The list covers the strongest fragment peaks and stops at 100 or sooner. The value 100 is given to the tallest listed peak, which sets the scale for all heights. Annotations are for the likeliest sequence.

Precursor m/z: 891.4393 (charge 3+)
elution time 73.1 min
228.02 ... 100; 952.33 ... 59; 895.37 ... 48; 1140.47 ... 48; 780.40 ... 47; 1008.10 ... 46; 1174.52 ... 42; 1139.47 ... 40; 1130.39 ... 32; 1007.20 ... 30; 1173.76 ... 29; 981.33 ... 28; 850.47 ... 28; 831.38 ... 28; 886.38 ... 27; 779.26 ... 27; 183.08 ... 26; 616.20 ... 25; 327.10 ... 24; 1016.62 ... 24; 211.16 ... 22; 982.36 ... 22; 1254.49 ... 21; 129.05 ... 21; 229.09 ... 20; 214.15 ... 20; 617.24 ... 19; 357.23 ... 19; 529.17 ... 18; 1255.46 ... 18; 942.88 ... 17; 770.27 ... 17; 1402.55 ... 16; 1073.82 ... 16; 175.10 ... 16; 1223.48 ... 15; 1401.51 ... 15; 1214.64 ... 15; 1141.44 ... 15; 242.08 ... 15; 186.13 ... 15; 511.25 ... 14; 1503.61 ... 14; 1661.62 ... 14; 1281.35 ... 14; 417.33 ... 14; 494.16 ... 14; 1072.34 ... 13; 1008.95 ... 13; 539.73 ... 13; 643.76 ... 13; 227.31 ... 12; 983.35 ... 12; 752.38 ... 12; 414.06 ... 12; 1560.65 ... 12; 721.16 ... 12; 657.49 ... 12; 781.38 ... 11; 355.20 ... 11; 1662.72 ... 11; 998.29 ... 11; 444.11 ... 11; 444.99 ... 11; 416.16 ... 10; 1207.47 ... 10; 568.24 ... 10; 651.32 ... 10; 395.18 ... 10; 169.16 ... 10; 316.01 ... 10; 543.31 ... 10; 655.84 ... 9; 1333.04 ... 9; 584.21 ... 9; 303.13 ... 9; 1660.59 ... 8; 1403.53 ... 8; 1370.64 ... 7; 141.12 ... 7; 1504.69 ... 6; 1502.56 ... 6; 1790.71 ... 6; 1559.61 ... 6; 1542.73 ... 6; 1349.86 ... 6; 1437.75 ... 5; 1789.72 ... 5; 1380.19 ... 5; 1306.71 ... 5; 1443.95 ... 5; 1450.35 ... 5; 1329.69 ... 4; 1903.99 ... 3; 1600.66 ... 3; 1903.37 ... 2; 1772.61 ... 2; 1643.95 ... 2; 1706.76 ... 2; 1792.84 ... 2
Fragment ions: 175.10 y1 +R; 303.13 y2 +K; 616.20 y5 +AQN; 779.26 y6 +Y; 850.47 y7 +A; 981.33 y8 +M; 1139.47 y10 +GT; 1254.49 y11 +D; 1401.51 y12 +F; 1502.56 y13 +T; 1559.61 y14 +G; 780.40 y14++; 1660.59 y15 +T; 831.38 y15++; 1789.72 y16 +E; 895.37 y16++; 952.33 y17++ +L; 1072.34 y19++ +LQ; 1130.39 y20++ +D; 1173.76 y21++ +S; 1223.48 y22++ +V; 228.02 b2 +LN; 327.10 b3 +V; 414.06 b4 +S; 529.17 b5 +D; 770.27 b7 +LQ; 1772.61 y16-NH3; 886.38 y16-H2O++; 942.88 y17-H2O++; 511.25 b5-H2O; 982.36 y8 iso1; 1255.46 y11 iso1; 1402.55 y12 iso1; 1790.71 y16 iso1
Potential peptides:
1. LNVSDLQLETGTFDGTMAYAQNKR (prob. 0.98)
Monoisotopic mass: 2671.2912 Da
Intensity explained: 49%
Cleavages seen: 18 of 23
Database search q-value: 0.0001
Measured neutral mass: 2671.296 Da
Order not shown by the fragments: L1-N2, L6-Q7, G15-T16, A20-N22

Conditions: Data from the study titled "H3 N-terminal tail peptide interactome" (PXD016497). The origin of the sample is Xenopus laevis. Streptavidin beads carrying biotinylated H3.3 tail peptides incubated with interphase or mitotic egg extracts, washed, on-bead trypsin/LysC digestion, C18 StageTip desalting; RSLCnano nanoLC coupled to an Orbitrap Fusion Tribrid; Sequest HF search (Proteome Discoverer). Conditions of this sample: material: egg extract; extract: biotinylated H3.3 N-terminal tail peptide pull-down, streptavidin beads. Proteolytic enzyme: trypsin. Fragment ions were generated by HCD. Fragment masses are of low resolution, good to about 0.5 m/z.